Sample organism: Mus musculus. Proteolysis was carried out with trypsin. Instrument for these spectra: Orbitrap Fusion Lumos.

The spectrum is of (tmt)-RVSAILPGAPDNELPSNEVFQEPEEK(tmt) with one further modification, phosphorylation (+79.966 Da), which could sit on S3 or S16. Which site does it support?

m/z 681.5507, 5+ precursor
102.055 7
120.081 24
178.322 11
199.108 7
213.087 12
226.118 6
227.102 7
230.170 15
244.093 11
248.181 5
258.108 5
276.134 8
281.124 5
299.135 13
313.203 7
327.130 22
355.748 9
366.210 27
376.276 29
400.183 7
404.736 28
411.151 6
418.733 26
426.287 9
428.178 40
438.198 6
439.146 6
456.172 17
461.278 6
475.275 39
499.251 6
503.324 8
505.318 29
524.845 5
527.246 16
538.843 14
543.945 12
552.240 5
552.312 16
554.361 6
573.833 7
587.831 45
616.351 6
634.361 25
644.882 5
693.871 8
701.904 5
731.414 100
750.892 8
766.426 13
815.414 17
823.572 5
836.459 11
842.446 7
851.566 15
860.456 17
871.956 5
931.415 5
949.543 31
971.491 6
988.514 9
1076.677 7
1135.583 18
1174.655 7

It sits on S3: (tmt)-RVS(ph)AILPGAPDNELPSNEVFQEPEEK(tmt). Judged by b6^2 at 475.275, b9^2 at 587.831 and b6 at 949.543, the fit is to S3 and not to S16.

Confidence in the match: confident, 99%
Annotated peaks: 731.414: y4; 587.831: b9^2; 428.178: int. PSNE; 475.275: b6^2; 949.543: b6; 376.276: y1; 505.318: y2; 366.210: y4^2; 418.733: b5^2; 634.361: y3; 120.081: imm F; 327.130: int. PDN; 1135.583: y7; 456.172: int. PDNE; 860.456: y5; 815.414: b13^2; 552.312: b8^2; 527.246: int. PSNEV; 851.566: b6-H3PO4; 230.170: cleaved tag; 538.843: b9-H3PO4^2; 299.135: int. PSN; 766.426: b13-H3PO4^2; 213.087: int. PD; 836.459: b5; 244.093: int. NE; 426.287: b6-H3PO4^2; 988.514: y6; 503.324: b8-H3PO4^2; 693.871: b11^2; 750.892: b12^2; 276.134: int. FQ; 102.055: imm E; 227.102: int. EP; 199.108: int. EP-CO; 842.446: y5-H2O; 313.203: b4-H3PO4^2; 1076.677: b9-H3PO4; 1174.655: b9; 438.198: int. PGAPD; 226.118: int. PGA; 554.361: b3-H3PO4; 971.491: y6-NH3; 616.351: y3-H2O; 281.124: int. PSN-H2O; 258.108: int. QE; 552.240: int. PGAPDN; 871.956: b14^2; 701.904: b12-H3PO4^2; 644.882: b11-H3PO4^2